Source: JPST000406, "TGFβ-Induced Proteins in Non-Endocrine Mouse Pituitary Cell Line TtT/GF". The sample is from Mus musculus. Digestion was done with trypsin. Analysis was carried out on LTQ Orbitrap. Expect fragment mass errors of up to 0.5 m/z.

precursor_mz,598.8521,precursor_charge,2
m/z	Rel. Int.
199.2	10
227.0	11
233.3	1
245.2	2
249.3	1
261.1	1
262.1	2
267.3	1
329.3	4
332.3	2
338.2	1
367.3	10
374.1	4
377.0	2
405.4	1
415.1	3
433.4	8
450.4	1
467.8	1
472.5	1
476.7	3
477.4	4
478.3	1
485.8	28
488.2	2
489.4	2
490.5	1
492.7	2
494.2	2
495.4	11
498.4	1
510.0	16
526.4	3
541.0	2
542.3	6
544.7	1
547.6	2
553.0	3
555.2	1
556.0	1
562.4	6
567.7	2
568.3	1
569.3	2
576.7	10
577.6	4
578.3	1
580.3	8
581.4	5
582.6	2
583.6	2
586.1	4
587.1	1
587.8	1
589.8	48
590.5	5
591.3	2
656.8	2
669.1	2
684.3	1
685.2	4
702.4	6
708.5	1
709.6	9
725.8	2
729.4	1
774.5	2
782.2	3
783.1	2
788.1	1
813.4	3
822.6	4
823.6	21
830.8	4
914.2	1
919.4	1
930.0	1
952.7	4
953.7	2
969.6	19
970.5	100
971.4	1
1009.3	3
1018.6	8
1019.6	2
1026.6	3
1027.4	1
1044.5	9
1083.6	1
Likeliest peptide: LLFNDVQTLK(+6) - very strong
Monoisotopic mass: 1195.6908 Da
Precursor error: -1.0 ppm
Explained intensity: 59%
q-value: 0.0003
Measured neutral mass: 1195.690 Da
Residues whose order the peaks leave open: D5-V6, T8-L9
Ions assigned:
970.5  y(8)
589.8  parent-H2O++
485.8  y(8)++
823.6  y(7)
227.0  b(2)
495.4  y(4)
367.3  y(3)
199.2  a(2)
1044.5  b(9)
709.6  y(6)
702.4  b(6)
542.3  y(9)++
952.7  y(8)-H2O
374.1  b(3)
1026.6  b(9)-H2O
813.4  b(7)-NH3
488.2  b(4)
953.7  y(8)-H2O isotope
1027.4  b(9)-H2O isotope
971.4  y(8) isotope